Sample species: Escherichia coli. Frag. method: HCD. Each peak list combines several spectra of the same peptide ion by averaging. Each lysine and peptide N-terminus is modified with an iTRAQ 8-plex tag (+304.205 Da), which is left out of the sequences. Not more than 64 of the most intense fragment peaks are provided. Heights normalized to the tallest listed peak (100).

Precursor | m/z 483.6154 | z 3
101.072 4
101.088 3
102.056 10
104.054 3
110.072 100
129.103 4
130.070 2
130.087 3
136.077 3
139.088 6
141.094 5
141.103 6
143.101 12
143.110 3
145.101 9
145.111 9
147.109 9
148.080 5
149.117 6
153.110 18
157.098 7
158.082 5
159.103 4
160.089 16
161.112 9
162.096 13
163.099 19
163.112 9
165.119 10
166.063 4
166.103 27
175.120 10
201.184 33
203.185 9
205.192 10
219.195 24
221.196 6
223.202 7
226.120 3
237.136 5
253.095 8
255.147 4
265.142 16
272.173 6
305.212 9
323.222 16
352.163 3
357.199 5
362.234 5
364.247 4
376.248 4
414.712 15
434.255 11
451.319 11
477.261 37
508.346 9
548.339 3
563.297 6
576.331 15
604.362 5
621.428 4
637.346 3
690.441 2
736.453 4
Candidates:
1) GDVHDIGK	very strong
Chemical formula: C49[13C]14H105N17[15N]2O19
Explained intensity: 34%
From protein: Methionine synthase (metH, P13009)
Fragment assignments:
ion	m/z
y1	451.32
y2	508.35
y3	621.43
y4	736.45
b1	362.23
b2	477.26
b3	576.33
b4++	357.20
b5++	414.71
a3	548.34
int DVH	352.16
immonium H	110.07
tag ion	305.21